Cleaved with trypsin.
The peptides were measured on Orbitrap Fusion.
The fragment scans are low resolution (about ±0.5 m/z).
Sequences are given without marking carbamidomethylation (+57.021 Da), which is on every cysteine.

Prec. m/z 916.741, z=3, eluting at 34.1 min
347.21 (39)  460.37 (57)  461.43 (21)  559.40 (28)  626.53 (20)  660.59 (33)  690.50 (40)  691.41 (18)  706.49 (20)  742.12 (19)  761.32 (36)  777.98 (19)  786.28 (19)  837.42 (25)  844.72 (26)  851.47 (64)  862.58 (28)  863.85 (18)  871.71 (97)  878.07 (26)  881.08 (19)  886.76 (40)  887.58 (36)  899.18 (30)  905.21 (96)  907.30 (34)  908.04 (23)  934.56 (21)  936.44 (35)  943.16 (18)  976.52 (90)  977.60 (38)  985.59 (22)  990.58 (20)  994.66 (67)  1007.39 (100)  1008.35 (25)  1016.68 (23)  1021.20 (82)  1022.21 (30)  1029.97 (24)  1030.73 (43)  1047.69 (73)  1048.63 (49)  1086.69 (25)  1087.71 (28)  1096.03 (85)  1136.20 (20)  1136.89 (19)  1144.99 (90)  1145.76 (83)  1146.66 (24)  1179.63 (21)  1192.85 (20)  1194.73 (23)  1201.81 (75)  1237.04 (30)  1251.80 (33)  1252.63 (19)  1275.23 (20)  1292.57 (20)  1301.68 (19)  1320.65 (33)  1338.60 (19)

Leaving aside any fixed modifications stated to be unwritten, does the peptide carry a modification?
Negative.

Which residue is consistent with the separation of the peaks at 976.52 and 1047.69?
Measured gap 71.17 versus residue mass 71.04: a match to alanine (A).

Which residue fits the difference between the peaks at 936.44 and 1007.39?
Measured gap 70.95 versus residue mass 71.04: a match to alanine (A).

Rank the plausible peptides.
LSDANGCFAAGDSACGFANTAMVLAEK, probability 0.99

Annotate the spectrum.
b10: 1007.39
y17 2+: 871.71
y9: 976.52
b23 2+: 1144.99
b21-H2O 2+: 1021.20
b24 2+: 1201.81
y10: 1047.69
b20 2+: 994.66
b17 2+: 851.47
y4: 460.37
y10 13C: 1048.63
y6: 690.50
b18 2+: 886.76
y3: 347.21
y9 13C: 977.60
y7: 761.32
b9: 936.44
y18 2+: 907.30
b14-H2O 2+: 660.59
y12: 1251.80
b25 2+: 1237.04
y8: 862.58
y5: 559.40
b18-H2O 2+: 878.07
b22-H2O 2+: 1086.69
b10 13C: 1008.35
a8: 837.42
b21 2+: 1029.97
y11: 1194.73
b20-H2O 2+: 985.59
b12: 1179.63
y4 13C: 461.43
y12 2+: 626.53
y13 2+: 706.49
b26-H2O 2+: 1292.57
b23-H2O 2+: 1136.20
b16 2+: 777.98
y12 13C: 1252.63
y14 2+: 742.12
b26 2+: 1301.68
y6 13C: 691.41

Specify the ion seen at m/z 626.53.
The m/z 626.53 peak is y12 2+, meaning the last 12 residues (GFANTAMVLAEK), charge 2+.

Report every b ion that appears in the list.
b9, b10, b12, b16, b17, b18, b20, b21, b23, b24, b25 and b26.

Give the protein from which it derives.
Methanol--corrinoid methyltransferase (B2M23_16850, A0AAC9QWL9), residues 208 to 234 (other genes whose proteins hold it: 1).